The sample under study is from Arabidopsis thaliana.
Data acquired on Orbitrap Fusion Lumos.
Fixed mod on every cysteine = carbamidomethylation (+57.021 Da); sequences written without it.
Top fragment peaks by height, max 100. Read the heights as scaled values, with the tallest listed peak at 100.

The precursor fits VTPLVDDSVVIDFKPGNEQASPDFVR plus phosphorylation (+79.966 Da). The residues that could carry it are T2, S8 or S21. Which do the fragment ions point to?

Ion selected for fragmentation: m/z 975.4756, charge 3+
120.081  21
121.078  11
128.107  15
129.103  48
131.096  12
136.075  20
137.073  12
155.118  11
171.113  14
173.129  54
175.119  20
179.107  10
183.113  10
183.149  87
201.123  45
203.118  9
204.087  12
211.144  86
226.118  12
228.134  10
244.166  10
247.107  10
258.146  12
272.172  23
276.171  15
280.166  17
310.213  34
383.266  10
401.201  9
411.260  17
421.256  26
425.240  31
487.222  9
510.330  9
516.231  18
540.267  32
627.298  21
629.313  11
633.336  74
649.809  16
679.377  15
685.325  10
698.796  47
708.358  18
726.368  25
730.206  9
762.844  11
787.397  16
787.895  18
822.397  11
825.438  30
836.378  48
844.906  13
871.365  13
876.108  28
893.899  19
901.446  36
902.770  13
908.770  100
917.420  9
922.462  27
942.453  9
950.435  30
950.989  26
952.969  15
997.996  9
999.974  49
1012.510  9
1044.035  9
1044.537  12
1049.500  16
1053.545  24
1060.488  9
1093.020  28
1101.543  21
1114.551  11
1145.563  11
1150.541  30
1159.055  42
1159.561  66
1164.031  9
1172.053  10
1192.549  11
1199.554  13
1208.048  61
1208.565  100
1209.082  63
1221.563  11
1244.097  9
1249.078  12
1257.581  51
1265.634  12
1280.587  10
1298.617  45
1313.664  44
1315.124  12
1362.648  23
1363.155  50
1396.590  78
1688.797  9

y14^2 at 836.378, y17^2 at 999.974 and y12 at 1396.590 can be matched with the modification on S21, but not with it on S8. Localization to S21 is in line with y21^2 at 1208.048, y22^2 at 1257.581 and y12 at 1396.590; localization to T2 is not. It sits on S21: VTPLVDDSVVIDFKPGNEQAS(+79.97)PDFVR.

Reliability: 99%
Fragment matches:
m/z 175.119: y1
m/z 421.256: y3
m/z 633.336: y5
m/z 871.365: y7
m/z 1396.590: y12
m/z 698.796: y12^2
m/z 762.844: y13^2
m/z 836.378: y14^2
m/z 893.899: y15^2
m/z 950.435: y16^2
m/z 999.974: y17^2
m/z 1049.500: y18^2
m/z 1093.020: y19^2
m/z 1150.541: y20^2
m/z 1208.048: y21^2
m/z 1257.581: y22^2
m/z 1362.648: y24^2
m/z 908.770: y24^3
m/z 942.453: y25^3
m/z 201.123: b2
m/z 411.260: b4
m/z 510.330: b5
m/z 901.446: y8-98
m/z 1298.617: y12-98
m/z 649.809: y12-98^2
m/z 787.397: y14-98^2
m/z 1688.797: y15-98
m/z 844.906: y15-98^2
m/z 950.989: y17-98^2
m/z 1044.035: y19-98^2
m/z 1101.543: y20-98^2
m/z 1159.055: y21-98^2
m/z 1249.078: y22-17^2
m/z 1313.664: y24-98^2
m/z 183.113: b2-18
m/z 280.166: b3-18
m/z 173.129: a2
m/z 383.266: a4
m/z 183.149: int. PL-28
m/z 211.144: int. PL
m/z 276.171: int. FK
m/z 310.213: int. PLV
m/z 401.201: int. DSVV
m/z 425.240: int. PLVD
m/z 540.267: int. PLVDD
m/z 627.298: int. PLVDDS
m/z 120.081: immonium F
m/z 787.895: y14-98^2 13C
m/z 1044.537: y19-98^2 13C
m/z 1159.561: y21-98^2 13C
m/z 1208.565: y21^2 13C
m/z 1209.082: y21^2 13C2
m/z 1363.155: y24^2 13C